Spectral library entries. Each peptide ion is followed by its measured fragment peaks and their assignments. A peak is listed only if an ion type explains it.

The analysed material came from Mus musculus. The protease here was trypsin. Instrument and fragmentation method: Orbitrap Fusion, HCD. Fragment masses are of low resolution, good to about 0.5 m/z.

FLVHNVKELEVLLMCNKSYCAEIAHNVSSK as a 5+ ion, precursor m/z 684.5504
- 129.10,"59" (y1-H2O)
- 136.20,"21" (imm Y)
- 233.13,"100" (a2)
- 243.10,"22" (b2-H2O)
- 261.13,"55" (b2)
- 321.16,"24" (y3)
- 332.15,"15" (a3)
- 336.24,"23" (y6++)
- 342.23,"12" (b3-H2O)
- 428.31,"13" (y8++)
- 484.22,"25" (b8++)
- 528.36,"23" (y10++)
- 534.14,"38" (y5)
- 540.78,"16" (b9++)
- 671.26,"43" (y6)
- 711.46,"38" (b12++)
- 742.21,"48" (y7)
- 768.09,"31" (b13++)
- 855.35,"20" (y8)
- 1049.55,"9" (b18++)
- 1055.53,"39" (y10)
- 1056.46,"19" (y10 iso1)
Posterior probability: 99%

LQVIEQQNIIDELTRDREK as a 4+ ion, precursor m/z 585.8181
- 129.07,"13" (y1-H2O)
- 225.11,"7" (b2-NH3)
- 242.05,"34" (b2)
- 341.18,"27" (b3)
- 432.17,"6" (y3)
- 454.28,"12" (b4)
- 459.46,"6" (y7++)
- 523.83,"21" (y8++)
- 628.94,"9" (y10-H2O++)
- 637.94,"100" (y10++)
- 694.51,"33" (y11++)
- 742.56,"10" (y12-H2O++)
- 751.47,"53" (y12++)
- 786.38,"14" (y6-H2O)
- 815.56,"14" (y13++)
- 870.44,"9" (y14-H2O++)
- 944.12,"11" (y15++)
- 953.45,"6" (b8)
- 1000.83,"3" (y16++)
Posterior probability: 99%

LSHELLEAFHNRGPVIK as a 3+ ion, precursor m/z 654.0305
- 129.06,"41" (y1-H2O)
- 147.03,"30" (y1)
- 260.14,"20" (y2)
- 320.17,"12" (b3-H2O)
- 338.18,"13" (b3)
- 461.04,"15" (y8++ or y12+++)
- 467.16,"12" (b4)
- 569.78,"15" (y10++)
- 580.32,"12" (b5)
- 587.48,"100" (y15+++)
- 616.51,"47" (y16+++)
- 648.11,"23" (precursor-H2O+++)
- 690.84,"20" (y12++)
- 747.50,"40" (y13++)
- 812.03,"52" (y14++)
- 850.71,"30" (b15++)
- 880.69,"17" (y15++)
- 907.46,"12" (b16++)
- 920.52,"10" (y8)
- 924.14,"11" (y16++)
Posterior probability: 99%

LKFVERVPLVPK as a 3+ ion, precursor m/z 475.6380
- 129.08,"100" (y1-H2O)
- 147.12,"22" (y1)
- 226.13,"18" (y2-H2O)
- 242.15,"11" (b2)
- 244.10,"78" (y2)
- 343.27,"4" (y3)
- 389.20,"5" (b3)
- 438.02,"10" (y11+++)
- 456.38,"10" (y4)
- 469.44,"10" (y8++)
- 518.96,"9" (y9++)
- 541.65,"8" (b9++)
- 592.45,"52" (y10++)
- 656.40,"23" (y11++)
- 872.40,"3" (b7)
- 969.54,"3" (b8)
- 1082.63,"3" (b9)
- 1183.70,"1" (y10)
Posterior probability: 99%